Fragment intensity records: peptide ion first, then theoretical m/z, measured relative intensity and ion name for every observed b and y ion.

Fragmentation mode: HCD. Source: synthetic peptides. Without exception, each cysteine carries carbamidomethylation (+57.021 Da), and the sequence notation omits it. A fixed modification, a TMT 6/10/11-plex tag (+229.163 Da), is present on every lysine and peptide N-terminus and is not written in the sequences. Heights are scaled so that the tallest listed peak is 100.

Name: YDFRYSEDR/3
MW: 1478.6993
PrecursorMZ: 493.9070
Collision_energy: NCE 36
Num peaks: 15
175.1190 43 y1
290.1459 18 y2
393.2336 9 b1
406.2186 5 b4^2
413.1961 2 y6^2
419.1885 3 y3
486.7303 100 y7^2
506.2205 12 y4
508.2605 79 b2
531.2663 2 b6^2
544.2438 1 y8^2
595.7876 7 b7^2
653.3011 9 b8^2
655.3289 7 b3
669.2839 21 y5

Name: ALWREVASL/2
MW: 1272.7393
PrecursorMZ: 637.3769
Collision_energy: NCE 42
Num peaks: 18
132.1019 26 y1
219.1339 46 y2
290.1711 3 y3
301.2073 58 b1
378.7395 39 b4^2
414.2914 100 b2
443.2608 43 b5^2
492.7950 21 b6^2
528.3136 18 b7^2
571.8296 16 b8^2
600.3707 48 b3
674.3832 7 y6
756.4718 2 b4
860.4625 20 y7
885.5144 3 b5
973.5466 15 y8
984.5828 3 b6
1055.6199 2 b7

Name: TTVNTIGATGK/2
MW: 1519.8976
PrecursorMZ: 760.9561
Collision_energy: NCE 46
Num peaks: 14
331.2179 90 b1
376.2757 32 y1
432.2656 100 b2
433.2972 42 y2
531.3340 44 b3
534.3448 32 y3
605.3820 18 y4
645.3769 77 b4
662.4034 45 y5
746.4246 38 b5
775.4875 14 y6
859.5087 5 b6
876.5352 5 y7
916.5301 13 b7

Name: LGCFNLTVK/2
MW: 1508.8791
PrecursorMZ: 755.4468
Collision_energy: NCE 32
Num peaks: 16
343.2543 60 b1
376.2757 100 y1
400.2757 20 b2
475.3441 40 y2
560.3064 29 b3
576.3918 50 y3
689.4759 24 y4
707.3748 19 b4
803.5188 29 y5
821.4177 42 b5
934.5018 44 b6
950.5872 24 y6
1035.5494 45 b7
1110.6179 15 y7
1134.6179 39 b8
1167.6394 67 y8

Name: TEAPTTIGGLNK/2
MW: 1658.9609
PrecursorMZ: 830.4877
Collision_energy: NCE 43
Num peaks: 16
331.2179 39 b1
376.2757 26 y1
460.2605 100 b2
490.3187 20 y2
531.2976 38 b3
603.4027 6 y3
628.3503 4 b4
660.4242 7 y4
717.4457 19 y5
729.3980 8 b5
931.5774 3 y7
943.5298 2 b7
1000.5513 2 b8
1032.6251 2 y8
1057.5728 2 b9
1129.6779 5 y9

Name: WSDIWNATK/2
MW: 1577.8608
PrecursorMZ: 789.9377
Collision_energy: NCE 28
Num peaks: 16
376.2757 24 y1
416.2495 33 b1
477.3234 24 y2
503.2816 14 b2
548.3605 24 y3
618.3085 100 b3
662.4034 29 y4
731.3926 33 b4
848.4828 38 y5
917.4719 14 b5
961.5668 52 y6
1031.5148 10 b6
1076.5938 5 y7
1102.5519 10 b7
1163.6259 19 y8
1203.5996 10 b8

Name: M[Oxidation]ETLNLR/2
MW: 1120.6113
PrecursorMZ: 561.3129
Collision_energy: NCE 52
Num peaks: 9
175.1190 100 y1
288.2030 14 y2
377.2056 3 b1
402.2459 8 y3
506.2482 3 b2
515.3300 38 y4
607.2959 3 b3
616.3777 13 y5
745.4203 9 y6

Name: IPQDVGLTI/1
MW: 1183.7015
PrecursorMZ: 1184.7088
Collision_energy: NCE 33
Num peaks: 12
233.1496 2 y2
343.2543 100 b1
440.3070 4 b2
568.3656 11 b3
617.3505 1 y6
683.3926 74 b4
745.4091 1 y7
782.4610 19 b5
839.4824 20 b6
842.4618 43 y8
952.5665 18 b7
1053.6141 7 b8

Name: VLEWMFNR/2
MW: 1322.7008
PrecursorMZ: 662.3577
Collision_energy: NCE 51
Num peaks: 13
175.1190 52 y1
289.1619 5 y2
329.2386 69 b1
377.1787 1 y5^2
436.2303 5 y3
442.3227 53 b2
567.2708 6 y4
571.3653 100 b3
753.3501 7 y5
757.4446 12 b4
882.3927 1 y6
888.4851 1 b5
995.4767 2 y7

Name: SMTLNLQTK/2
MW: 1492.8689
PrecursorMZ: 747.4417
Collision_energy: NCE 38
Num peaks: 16
317.2022 98 b1
376.2757 100 y1
448.2427 64 b2
477.3234 73 y2
549.2904 93 b3
605.3820 60 y3
662.3745 53 b4
718.4661 32 y4
776.4174 98 b5
832.5090 34 y5
889.5015 32 b6
945.5930 16 y6
1017.5601 25 b7
1046.6407 11 y7
1118.6077 6 b8
1177.6812 7 y8